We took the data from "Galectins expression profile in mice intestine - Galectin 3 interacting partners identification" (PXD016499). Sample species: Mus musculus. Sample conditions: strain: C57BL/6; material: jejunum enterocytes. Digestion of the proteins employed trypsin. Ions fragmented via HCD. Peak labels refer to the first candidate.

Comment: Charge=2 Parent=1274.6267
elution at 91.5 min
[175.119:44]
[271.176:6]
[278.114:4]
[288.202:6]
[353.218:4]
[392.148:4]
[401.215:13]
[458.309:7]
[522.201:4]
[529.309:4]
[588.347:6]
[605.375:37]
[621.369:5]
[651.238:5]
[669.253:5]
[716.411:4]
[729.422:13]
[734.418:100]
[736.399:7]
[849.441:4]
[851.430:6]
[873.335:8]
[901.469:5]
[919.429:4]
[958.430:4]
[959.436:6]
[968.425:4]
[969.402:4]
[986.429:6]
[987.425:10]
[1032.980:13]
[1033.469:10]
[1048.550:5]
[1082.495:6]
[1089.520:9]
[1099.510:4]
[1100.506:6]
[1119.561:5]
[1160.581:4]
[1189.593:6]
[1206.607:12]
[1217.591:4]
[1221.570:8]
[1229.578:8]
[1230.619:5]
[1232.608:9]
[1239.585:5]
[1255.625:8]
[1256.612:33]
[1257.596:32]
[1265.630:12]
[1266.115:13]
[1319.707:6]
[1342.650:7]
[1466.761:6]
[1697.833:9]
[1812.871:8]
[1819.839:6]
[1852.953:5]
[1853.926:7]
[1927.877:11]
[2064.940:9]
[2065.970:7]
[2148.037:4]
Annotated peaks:
175.119  y1
401.215  y3
529.309  y4
729.422  y6
901.469  y8
1048.550  y9
1119.561  y10
1206.607  y11
1319.707  y12
1466.761  y13
1697.833  y15
1812.871  y16
1927.877  y17
2064.940  y18
1032.980  y18²⁺
1089.520  y19²⁺
1189.593  y21²⁺
621.369  b6
736.399  b7
851.430  b8
1082.495  b10
1229.578  b11
1342.650  b12
1819.839  b17
2148.037  b20
353.218  b4-H2O
1265.630  prec-H2O²⁺
1266.115  prec-NH3²⁺
Possible peptides:
1. VASILHDDC[+57.0215]AFLSAFGDLSKPER - confident
Mods: carbamidomethylation on C9; Calculated monoisotopic mass: 2547.2428 Da; Matched intensity: 40%; Bonds covered: 16 of 22; Species: Mus musculus; Precursor neutral mass: 2547.239 Da; Stretches of unproven order: V1-A2, S3-I4, C9-A10, G16-D17, L18-S19, P21-E22